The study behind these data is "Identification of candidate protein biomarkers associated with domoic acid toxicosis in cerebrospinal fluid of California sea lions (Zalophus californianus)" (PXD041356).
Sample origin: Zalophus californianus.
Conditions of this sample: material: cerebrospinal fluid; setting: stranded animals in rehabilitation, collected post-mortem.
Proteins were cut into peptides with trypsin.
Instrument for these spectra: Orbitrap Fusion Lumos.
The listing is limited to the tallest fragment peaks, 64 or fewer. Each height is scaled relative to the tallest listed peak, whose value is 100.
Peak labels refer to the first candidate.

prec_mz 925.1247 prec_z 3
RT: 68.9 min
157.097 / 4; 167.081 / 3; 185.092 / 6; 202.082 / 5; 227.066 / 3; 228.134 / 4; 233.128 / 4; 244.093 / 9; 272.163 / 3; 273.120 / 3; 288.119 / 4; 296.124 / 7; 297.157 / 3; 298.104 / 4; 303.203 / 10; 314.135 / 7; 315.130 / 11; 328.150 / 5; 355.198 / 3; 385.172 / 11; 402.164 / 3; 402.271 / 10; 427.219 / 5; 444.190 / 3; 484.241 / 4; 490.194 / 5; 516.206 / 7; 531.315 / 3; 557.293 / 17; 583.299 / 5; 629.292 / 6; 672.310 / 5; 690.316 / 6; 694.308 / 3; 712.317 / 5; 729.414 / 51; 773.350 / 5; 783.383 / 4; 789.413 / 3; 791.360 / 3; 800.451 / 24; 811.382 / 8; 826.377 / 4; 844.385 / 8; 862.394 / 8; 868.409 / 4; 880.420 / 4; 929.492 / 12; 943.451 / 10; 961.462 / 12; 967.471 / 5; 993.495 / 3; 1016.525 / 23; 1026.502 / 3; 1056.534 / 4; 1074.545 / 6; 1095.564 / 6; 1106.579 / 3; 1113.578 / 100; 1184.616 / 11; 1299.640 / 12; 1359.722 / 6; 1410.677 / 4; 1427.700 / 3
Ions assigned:
303.20 → y3
402.27 → y4
531.32 → y5
729.41 → y7
800.45 → y8
929.49 → y9
1016.53 → y10
1113.58 → y11
557.29 → y11++
1184.62 → y12
1299.64 → y13
1427.70 → y14
490.19 → b5
690.32 → b7
791.36 → b8
862.39 → b9
961.46 → b10
1074.55 → b11
1095.56 → y11-H2O
1410.68 → y14-NH3
773.35 → b8-H2O
844.39 → b9-H2O
943.45 → b10-H2O
1056.53 → b11-H2O
202.08 → a3
157.10 → VG internal
167.08 → PS-H2O internal
185.09 → PS internal
228.13 → IN internal
244.09 → QD internal
272.16 → TAV internal
273.12 → NSA internal
288.12 → SEA internal
296.12 → PSE-H2O internal
314.14 → PSE internal
315.13 → AQD internal
328.15 → PTE internal
385.17 → APSE internal
402.16 → SAQD internal
427.22 → PTEV internal
484.24 → PTEVG internal
Rank 1: GDGPYSLTAVINSAQDAPSEAPTEVGVK
Probability correct: 0.99
Mods: none
Theoretical neutral mass: 2772.3454 Da
Explained intensity: 82%
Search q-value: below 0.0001
Organism: Zalophus californianus
Residues the ladder does not order: G1-Y5, S6-L7, N12-A14, P22-T23, G26-K28